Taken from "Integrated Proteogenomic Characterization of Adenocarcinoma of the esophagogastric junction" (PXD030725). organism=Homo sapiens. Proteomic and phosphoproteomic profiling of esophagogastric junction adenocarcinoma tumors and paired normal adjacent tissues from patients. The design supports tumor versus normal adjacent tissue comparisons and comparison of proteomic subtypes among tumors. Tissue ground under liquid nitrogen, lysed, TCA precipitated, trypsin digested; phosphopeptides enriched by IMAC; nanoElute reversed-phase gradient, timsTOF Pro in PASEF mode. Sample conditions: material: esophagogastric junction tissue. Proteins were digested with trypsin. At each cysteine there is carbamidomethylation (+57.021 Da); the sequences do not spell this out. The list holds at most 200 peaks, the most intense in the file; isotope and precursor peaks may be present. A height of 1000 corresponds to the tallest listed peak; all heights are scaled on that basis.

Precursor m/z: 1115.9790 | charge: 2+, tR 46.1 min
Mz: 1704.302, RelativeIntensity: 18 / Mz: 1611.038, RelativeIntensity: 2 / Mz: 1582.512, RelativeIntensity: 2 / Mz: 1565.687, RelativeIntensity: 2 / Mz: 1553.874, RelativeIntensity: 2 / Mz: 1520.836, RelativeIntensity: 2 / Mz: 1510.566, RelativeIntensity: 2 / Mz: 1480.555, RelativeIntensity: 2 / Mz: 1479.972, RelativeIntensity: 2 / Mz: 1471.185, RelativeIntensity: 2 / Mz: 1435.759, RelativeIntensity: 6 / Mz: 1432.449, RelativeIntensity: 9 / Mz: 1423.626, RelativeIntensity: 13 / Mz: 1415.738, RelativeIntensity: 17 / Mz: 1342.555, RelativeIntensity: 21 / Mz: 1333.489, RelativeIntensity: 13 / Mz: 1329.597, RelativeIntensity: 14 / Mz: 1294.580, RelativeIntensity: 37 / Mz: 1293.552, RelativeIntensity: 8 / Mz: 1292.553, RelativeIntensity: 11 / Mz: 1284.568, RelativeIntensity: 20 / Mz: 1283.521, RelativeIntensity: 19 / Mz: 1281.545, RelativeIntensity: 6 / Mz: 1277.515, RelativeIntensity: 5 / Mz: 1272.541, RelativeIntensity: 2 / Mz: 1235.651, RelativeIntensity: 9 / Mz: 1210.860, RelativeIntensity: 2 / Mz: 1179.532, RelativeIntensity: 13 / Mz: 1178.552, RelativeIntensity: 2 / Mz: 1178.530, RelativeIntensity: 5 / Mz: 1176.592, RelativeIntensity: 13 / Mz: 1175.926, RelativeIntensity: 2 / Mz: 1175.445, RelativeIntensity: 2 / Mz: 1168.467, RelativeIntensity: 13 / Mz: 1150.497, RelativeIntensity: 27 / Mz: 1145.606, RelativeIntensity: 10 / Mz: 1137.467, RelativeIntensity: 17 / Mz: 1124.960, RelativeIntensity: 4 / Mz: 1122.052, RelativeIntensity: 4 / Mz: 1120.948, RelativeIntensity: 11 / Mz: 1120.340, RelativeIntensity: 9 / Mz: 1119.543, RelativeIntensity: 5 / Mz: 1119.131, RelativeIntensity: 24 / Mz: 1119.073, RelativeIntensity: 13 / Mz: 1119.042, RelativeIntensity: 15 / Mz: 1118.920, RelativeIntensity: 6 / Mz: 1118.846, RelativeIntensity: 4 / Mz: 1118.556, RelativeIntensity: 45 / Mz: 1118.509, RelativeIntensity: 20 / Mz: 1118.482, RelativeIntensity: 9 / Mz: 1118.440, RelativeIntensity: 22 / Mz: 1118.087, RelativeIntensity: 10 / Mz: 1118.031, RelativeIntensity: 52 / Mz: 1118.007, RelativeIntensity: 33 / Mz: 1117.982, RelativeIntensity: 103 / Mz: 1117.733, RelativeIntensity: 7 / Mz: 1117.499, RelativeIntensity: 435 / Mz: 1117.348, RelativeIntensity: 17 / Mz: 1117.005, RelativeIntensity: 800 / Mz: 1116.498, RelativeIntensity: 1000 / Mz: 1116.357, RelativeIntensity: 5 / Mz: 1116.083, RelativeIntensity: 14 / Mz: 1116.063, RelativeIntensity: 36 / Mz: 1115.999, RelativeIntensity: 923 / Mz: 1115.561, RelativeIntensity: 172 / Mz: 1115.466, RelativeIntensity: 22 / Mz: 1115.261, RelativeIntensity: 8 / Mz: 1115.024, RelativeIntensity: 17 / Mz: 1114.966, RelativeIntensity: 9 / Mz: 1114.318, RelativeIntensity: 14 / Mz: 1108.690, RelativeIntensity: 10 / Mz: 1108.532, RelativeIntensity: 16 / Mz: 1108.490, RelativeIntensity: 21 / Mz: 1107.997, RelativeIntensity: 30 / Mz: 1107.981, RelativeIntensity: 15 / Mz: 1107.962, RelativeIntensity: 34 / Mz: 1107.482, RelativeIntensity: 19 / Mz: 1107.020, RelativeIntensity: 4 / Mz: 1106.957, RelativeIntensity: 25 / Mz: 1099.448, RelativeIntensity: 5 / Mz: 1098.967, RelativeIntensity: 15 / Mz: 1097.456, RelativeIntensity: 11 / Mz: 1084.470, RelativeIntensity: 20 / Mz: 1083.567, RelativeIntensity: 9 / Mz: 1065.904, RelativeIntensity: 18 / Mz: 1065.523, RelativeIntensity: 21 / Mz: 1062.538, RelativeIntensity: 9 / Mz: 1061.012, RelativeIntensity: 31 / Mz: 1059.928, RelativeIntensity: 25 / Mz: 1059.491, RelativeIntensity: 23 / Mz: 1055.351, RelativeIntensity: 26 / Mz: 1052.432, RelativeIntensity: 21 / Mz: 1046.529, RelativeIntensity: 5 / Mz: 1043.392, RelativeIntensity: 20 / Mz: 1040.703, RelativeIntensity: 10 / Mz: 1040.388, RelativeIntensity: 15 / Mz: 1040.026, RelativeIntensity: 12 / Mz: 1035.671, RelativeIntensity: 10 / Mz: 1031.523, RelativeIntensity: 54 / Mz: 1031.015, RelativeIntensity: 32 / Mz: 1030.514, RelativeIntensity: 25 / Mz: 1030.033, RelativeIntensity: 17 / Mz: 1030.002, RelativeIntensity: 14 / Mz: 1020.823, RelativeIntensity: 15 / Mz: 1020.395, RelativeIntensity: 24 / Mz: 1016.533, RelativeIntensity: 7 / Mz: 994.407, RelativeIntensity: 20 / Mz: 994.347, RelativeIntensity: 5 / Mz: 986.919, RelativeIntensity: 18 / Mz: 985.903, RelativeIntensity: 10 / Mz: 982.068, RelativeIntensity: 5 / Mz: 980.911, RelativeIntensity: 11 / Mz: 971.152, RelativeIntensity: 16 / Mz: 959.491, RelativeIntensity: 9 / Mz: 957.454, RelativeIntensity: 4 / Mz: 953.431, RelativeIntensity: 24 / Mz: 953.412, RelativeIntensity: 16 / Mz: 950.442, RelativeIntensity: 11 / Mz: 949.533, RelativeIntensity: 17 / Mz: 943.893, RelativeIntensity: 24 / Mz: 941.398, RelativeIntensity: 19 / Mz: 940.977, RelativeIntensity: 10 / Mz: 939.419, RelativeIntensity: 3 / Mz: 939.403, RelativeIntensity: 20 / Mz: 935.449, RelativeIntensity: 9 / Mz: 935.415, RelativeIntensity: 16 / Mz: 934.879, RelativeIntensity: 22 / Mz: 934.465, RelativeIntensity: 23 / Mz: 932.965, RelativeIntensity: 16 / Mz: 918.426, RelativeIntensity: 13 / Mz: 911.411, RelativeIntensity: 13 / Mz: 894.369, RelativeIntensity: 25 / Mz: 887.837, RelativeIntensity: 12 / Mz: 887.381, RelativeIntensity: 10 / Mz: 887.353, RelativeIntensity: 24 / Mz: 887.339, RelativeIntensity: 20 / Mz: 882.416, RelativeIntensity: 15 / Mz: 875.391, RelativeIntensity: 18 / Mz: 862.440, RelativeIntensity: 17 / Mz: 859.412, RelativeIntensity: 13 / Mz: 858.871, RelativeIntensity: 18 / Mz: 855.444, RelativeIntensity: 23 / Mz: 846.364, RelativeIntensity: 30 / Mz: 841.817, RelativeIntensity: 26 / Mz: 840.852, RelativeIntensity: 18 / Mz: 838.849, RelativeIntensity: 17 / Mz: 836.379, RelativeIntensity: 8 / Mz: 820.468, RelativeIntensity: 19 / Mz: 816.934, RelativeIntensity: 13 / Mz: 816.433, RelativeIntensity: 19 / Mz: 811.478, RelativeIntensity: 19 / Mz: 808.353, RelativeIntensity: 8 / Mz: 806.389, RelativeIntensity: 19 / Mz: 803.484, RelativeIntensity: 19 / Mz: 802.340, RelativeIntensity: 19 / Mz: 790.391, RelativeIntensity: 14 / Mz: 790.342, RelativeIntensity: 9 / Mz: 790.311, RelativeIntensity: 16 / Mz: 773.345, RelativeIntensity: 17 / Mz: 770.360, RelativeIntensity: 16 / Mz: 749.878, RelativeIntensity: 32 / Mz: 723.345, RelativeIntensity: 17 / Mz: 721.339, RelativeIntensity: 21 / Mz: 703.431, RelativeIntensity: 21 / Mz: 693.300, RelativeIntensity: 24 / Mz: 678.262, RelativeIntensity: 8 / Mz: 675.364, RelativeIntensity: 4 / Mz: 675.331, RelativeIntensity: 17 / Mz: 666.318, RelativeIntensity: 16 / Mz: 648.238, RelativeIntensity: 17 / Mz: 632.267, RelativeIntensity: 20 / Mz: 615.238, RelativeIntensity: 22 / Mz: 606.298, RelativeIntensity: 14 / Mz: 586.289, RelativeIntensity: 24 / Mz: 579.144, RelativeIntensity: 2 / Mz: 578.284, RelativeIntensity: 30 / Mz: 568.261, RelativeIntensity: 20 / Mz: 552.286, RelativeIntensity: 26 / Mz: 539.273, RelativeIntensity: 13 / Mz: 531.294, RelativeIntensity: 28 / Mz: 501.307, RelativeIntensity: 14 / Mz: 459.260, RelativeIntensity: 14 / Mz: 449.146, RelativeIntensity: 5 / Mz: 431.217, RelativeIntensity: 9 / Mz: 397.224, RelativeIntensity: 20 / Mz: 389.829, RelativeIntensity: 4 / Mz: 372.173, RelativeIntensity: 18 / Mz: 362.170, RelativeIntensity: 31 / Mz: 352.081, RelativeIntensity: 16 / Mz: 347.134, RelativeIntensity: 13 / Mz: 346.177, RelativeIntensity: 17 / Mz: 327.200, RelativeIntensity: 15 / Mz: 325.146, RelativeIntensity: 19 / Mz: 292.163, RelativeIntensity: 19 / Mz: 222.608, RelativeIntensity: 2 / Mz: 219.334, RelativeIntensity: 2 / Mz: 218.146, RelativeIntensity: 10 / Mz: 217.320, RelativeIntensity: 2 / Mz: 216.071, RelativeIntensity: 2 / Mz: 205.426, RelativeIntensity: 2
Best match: LMTIM[Oxidation]DSMNDQELDSTDGAK 65% / LMTIMDSM[Oxidation]NDQELDSTDGAK 20%
Too few site-determining ions to place the modification firmly.
From protein: Signal recognition particle subunit SRP54 (SRP54, P61011)
Measured neutral mass: 2229.943 Da
Fragment assignments (first sequence):
y2 218.146
y6 578.284
y7 693.300
y8 806.389
y9 935.415
y11 1178.530
y12 1292.553
y13 1423.626
b3 346.177
b4 459.260
b5 606.298
b6 721.339
b7 808.353
b8 939.403
b10 1168.467
y17-NH3++ 934.879
b7-H2O 790.342
p-H2O++ 1106.957
p-NH3++ 1107.482
p-NH3++ isotope 1107.981
p-NH3++ 2nd isotope 1108.490
y12 isotope 1293.552